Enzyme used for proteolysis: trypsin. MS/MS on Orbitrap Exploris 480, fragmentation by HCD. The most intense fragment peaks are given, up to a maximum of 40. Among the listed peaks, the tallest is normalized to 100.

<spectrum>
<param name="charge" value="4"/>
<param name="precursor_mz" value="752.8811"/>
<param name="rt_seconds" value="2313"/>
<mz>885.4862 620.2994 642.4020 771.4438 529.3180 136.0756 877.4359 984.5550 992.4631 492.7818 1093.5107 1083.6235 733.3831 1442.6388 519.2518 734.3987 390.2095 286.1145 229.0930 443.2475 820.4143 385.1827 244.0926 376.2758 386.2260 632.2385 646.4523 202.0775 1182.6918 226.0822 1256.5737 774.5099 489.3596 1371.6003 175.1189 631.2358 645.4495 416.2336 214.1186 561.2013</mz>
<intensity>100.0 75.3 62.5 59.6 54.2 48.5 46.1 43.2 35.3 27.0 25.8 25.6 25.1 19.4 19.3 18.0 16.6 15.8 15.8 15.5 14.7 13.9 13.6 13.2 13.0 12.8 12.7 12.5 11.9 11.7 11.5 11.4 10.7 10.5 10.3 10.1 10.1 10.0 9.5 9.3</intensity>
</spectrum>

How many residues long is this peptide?
26 residues in total.

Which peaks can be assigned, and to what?
immonium Y (136.0756), y1 (175.1189), NV internal (214.1186), EN-H2O internal (226.0822), NN internal (229.0930), EN internal (244.0926), NNG internal (286.1145), VNNG internal (385.1827), y3 (390.2095), b2 (416.2336), y4 (519.2518), b3 (529.3180), y5 (620.2994), b4 (642.4020), y6 (733.3831), b5 (771.4438), y7 (820.4143), y8 (877.4359), b6 (885.4862), b7 (984.5550), y9 (992.4631), b8 (1083.6235), y10 (1093.5107), b9 (1182.6918), y11 (1256.5737), y12 (1371.6003), y13 (1442.6388)

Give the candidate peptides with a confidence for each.
(tmt)-DALLENVVVNNGVADYTDGSITENTR
Certainty: 0.99
Next best: none found